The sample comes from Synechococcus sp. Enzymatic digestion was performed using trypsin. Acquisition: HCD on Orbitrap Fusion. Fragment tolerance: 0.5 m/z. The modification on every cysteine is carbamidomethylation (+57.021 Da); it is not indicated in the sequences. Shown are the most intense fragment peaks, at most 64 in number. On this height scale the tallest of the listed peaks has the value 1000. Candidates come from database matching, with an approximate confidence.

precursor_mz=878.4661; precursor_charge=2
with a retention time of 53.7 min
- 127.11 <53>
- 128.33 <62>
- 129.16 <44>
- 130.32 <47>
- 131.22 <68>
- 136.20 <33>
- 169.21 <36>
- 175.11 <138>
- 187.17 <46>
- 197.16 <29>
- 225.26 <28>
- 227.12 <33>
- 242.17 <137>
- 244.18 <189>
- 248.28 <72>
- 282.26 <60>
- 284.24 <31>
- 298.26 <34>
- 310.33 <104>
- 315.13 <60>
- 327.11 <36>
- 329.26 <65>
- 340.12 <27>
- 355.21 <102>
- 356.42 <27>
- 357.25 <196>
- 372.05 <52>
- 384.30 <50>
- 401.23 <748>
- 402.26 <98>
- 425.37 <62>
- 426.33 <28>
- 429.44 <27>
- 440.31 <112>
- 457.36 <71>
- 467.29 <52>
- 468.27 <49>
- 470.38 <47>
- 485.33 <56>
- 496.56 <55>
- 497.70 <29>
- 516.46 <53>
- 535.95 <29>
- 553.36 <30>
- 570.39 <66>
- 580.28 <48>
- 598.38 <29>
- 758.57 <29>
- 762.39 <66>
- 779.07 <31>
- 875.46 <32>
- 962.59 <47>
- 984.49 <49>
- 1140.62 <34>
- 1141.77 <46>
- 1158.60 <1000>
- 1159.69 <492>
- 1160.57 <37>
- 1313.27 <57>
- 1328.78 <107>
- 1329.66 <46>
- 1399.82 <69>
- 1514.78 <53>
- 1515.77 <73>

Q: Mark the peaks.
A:
* 1158.60 = y10
* 401.23 = y3
* 1159.69 = y10 iso1
* 357.25 = b3
* 175.11 = y1
* 242.17 = b2
* 1328.78 = y12
* 402.26 = y3 iso1
* 457.36 = a5
* 1399.82 = y13
* 570.39 = a6
* 762.39 = y6
* 329.26 = a3
* 485.33 = b5
* 1514.78 = y14
* 467.29 = b5-H2O
* 384.30 = y3-NH3
* 580.28 = b6-H2O
* 962.59 = y8
* 1329.66 = y12 iso1
* 1141.77 = b11
* 1140.62 = y10-H2O
* 875.46 = y7
* 598.38 = b6
* 225.26 = b2-NH3
* 340.12 = b3-NH3

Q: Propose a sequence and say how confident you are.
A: LQDAGIPVSLFVDPER
Assignment confidence: 0.99
Runners-up: n/a

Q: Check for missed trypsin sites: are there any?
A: Zero.